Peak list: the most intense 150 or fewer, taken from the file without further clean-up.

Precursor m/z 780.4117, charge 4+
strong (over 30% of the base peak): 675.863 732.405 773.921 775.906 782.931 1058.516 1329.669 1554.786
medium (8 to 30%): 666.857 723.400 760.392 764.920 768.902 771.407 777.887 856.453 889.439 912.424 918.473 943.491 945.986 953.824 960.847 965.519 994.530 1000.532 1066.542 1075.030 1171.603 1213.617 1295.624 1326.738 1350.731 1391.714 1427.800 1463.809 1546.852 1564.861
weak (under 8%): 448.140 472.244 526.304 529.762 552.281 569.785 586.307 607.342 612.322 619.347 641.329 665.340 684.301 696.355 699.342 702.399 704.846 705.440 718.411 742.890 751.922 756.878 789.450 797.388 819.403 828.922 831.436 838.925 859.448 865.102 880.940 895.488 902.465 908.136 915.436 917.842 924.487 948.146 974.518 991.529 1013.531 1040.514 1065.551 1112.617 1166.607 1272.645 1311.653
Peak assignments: y8²⁺ = 472.244; y4 = 526.304; y9²⁺ = 529.762; b5 = 552.281; b10²⁺ = 569.785; y10²⁺ = 586.307; y5 = 641.329; y12²⁺ = 665.340; b12-H2O²⁺ = 666.857; b12²⁺ = 675.863; b6 = 699.342; b13-H2O²⁺ = 723.400; b13²⁺ = 732.405; y14-H2O²⁺ = 768.902; b14-H2O²⁺ = 773.921; parent-H2O⁴⁺ = 775.906; y14²⁺ = 777.887; b14²⁺ = 782.931; y15-H2O²⁺ = 819.403; y7 = 856.453; b24³⁺ = 865.102; b16²⁺ = 895.488; b25³⁺ = 908.136; y25³⁺ = 917.842; y8 = 943.491; b26³⁺ = 953.824; y26³⁺ = 960.847; b18-H2O²⁺ = 965.519; b18²⁺ = 974.518; b9-H2O = 991.529; y27³⁺ = 994.530; y9-H2O = 1040.514; y9 = 1058.516; b22-H2O²⁺ = 1166.607; y10 = 1171.603; y11 = 1272.645; y12-H2O = 1311.653; y12 = 1329.669; b12 = 1350.731; b13 = 1463.809; b14-H2O = 1546.852; y14 = 1554.786; b14 = 1564.861
Peptide: HTEALFGRPEIVITPQGTIDSSKDEHIK, 0.99
Mods: none | Elemental formula: C137H220N38O45 | Precursor mass error: +2.6 ppm | Explained intensity: 66% | Backbone bonds with an ion: 19 of 27 | Observed mass: 3117.618 Da | Residues whose order the peaks leave open: A4-L5, G7-E10, I11-V12, P15-Q16, S22-K23, I27-K28

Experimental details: The material is from Arabidopsis thaliana. Sample conditions: material: rosette leaf, StrepTactin affinity eluate. The digest was prepared with trypsin. Note that the instrument was Q Exactive.